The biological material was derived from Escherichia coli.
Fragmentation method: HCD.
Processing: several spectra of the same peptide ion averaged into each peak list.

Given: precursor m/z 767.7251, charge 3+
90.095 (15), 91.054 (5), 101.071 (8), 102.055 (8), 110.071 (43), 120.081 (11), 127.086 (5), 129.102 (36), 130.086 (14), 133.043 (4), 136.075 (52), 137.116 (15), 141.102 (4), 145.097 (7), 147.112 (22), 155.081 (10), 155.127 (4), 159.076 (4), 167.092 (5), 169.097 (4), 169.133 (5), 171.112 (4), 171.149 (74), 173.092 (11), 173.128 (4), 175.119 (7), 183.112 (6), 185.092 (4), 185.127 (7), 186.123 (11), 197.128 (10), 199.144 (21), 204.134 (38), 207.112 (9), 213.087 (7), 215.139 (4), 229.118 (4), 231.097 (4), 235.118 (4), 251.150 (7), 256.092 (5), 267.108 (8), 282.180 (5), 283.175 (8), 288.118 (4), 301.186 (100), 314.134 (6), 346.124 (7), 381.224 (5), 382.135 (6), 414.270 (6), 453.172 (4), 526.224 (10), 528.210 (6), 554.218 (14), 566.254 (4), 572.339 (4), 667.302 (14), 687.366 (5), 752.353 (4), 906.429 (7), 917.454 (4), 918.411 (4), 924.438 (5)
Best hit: VVTADEHLKEVYTEDASLPGK (0.99)
PTMs: none; Calculated mass: 2300.1536 Da; Intensity explained: 71%; From protein: Protein TraP (traP, P41068); Residues: 152-172
Peak annotations: 301.186 y3, 171.149 a2, 136.075 Imm-Y, 110.071 Imm-H, 204.134 y2, 129.102 y1-H2O, 147.112 y1, 199.144 b2, 130.086 y1-NH3, 186.123 y2-H2O, 173.092 int TA, 155.081 int PG, 283.175 y3-H2O, 267.108 int EH, 102.055 Imm-E, 145.097 int TA-CO, 346.124 int TED, 213.087 int TE-H2O, 251.150 int HL, 382.135 int DEH, 414.270 y4, 127.086 int PG-CO, 282.180 b3-H2O, 687.366 y7, 231.097 int TE, 917.454 y9, 752.353 b7, 453.172 int ADEH, 572.339 y6, 159.076 int AS, 229.118 int EV, 288.118 int TAD